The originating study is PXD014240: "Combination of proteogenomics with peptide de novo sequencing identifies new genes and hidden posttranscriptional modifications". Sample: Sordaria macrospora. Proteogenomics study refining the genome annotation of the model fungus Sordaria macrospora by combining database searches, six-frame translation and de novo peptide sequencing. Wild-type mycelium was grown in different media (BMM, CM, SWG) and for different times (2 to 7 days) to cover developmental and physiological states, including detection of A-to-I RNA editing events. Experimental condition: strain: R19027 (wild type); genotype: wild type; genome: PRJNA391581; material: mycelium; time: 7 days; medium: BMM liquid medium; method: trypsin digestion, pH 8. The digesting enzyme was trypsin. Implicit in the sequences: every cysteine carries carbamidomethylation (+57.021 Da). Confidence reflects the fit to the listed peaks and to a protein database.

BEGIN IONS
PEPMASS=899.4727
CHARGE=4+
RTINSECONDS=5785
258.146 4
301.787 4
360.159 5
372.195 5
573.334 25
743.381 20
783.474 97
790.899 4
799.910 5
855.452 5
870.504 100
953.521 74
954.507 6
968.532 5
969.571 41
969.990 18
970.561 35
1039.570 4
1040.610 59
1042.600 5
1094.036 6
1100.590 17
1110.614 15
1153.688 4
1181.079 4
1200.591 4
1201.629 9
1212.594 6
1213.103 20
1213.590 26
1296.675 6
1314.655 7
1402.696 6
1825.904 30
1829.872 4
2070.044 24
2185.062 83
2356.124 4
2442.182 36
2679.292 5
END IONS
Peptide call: DIKPGNIM(+15.99)ISDSGRDPILMDLGSIAVSPLPITSR - fairly high
Elemental formula: C155H264N42O51S2
Calculated mass: 3593.8797 Da
Error: -5.0 ppm
Intensity explained: 67%
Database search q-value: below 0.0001
Protein match: non-specific serine/threonine protein kinase (SMACR_00346, A0A8S8ZB19)
Protein positions: 224-257
Neutral mass: 3593.862 Da
Residues whose order the peaks leave open: D1-D11, S12-I17, L21-S23, P28-L29, P30-R34
Peak labels:
m/z 573.334: y5+
m/z 783.474: y7+ +PL
m/z 870.504: y8+ +S
m/z 969.571: y9+ +V
m/z 1040.610: y10+ +A
m/z 1153.688: y11+ +I
m/z 1200.591: b11+
m/z 1825.904: b17+
m/z 969.990: b18++ +L
m/z 2070.044: b19+ +M
m/z 2185.062: b20+ +D
m/z 2442.182: b23+ +LGS
m/z 1039.570: y20-NH3++
m/z 1212.594: b23-H2O++
m/z 1213.103: b23-NH3++
m/z 258.146: int. LGS
m/z 360.159: int. LMD
Another precursor seems to contribute: INELKQEIAAWSNTFPLPVEGWR, 3+, precursor 900.13. Ions: y6+ 743.381, b7+ 855.452, y8+ 953.521, y9+ 1100.590, b10+ 1110.614, y10+ 1201.629